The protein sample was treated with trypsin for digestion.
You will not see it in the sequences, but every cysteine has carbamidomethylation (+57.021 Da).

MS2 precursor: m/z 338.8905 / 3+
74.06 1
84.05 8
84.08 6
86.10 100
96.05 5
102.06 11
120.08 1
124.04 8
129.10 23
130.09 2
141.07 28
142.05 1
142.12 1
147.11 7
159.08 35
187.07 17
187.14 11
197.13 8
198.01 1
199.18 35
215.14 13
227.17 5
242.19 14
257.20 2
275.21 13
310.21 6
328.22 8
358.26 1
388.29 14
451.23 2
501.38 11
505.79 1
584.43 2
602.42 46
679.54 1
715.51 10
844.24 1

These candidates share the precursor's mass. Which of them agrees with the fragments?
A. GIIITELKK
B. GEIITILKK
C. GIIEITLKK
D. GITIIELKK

The peptide is GEIITILKK (B). Per candidate, the matched b and y ions number 4 for A, 9 for B, 5 for C and 4 for D.

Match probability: 0.99
Marked peaks:
- y1, 147.11
- y1++, 74.06
- y2, 275.21
- y3, 388.29
- y4, 501.38
- y5, 602.42
- y6, 715.51
- y6++, 358.26
- b2, 187.07
- y1-H2O, 129.10
- y1-NH3, 130.09
- y2-H2O, 257.20
- a2, 159.08
- int(IT-CO), 187.14
- int(IT-H2O), 197.13
- int(II-CO), 199.18
- int(IT), 215.14
- int(II), 227.17
- int(LK), 242.19
- int(IIT-H2O), 310.21
- int(IIT), 328.22
- imm. E-H2O, 84.05
- imm. K-NH3, 84.08
- imm. L/I, 86.10
- imm. E, 102.06